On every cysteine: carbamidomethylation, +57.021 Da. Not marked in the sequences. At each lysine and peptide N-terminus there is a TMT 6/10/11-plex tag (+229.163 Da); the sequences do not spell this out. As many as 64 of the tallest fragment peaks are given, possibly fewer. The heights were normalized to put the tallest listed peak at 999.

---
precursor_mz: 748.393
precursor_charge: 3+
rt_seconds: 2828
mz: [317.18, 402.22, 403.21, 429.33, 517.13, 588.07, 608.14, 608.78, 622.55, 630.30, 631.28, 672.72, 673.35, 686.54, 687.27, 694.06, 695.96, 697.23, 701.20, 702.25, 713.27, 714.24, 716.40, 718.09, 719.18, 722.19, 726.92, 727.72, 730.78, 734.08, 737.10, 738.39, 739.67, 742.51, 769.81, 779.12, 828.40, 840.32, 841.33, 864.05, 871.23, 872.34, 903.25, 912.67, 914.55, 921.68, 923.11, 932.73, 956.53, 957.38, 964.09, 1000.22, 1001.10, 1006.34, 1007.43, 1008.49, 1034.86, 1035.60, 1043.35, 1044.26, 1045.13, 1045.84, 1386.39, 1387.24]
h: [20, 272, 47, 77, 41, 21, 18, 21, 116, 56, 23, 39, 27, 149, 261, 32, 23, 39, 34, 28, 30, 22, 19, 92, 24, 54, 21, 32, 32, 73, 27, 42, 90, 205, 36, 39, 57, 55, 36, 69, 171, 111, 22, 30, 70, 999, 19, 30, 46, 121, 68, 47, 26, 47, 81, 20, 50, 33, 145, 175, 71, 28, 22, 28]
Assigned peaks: 402.22 y(4), 687.27 y(7) +VAD, 871.23 y(9) +PS, 914.55 y(17)++, 964.09 y(18)++ +V, 317.18 b(1) +S, 630.30 b(4) +VTL, 429.33 b(6)++ +AR, 622.55 b(9)++ +PCE, 686.54 b(10)++ +E, 828.40 b(13)++ +PSV, 921.68 b(15)++ +AD, 957.38 b(16)++ +A, 1006.34 b(17)++ +V, 1034.86 b(18)++ +G, 742.51 prec-H2O+++, 403.21 y(4) isotope, 631.28 b(4) isotope, 872.34 y(9) isotope
Top hit: SVTLARPCEEPSVADAVGR
Conf.: very strong, 99%
Cleavages seen: 12 of 18 | From protein: ATP-dependent RNA helicase DDX54 (Ddx54, Q8K4L0) | Location: 459-477 | Organism: Mus musculus | Residues whose order the peaks leave open: T3-L4, A5-R6, P7-E9, P11-S12, A14-D15

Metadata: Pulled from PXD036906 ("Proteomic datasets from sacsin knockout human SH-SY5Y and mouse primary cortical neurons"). Sample origin: Mus musculus. Proteolytic enzyme: trypsin. Fragmentation mode: CID. Low-resolution MS/MS; allow 0.5 m/z on fragment masses.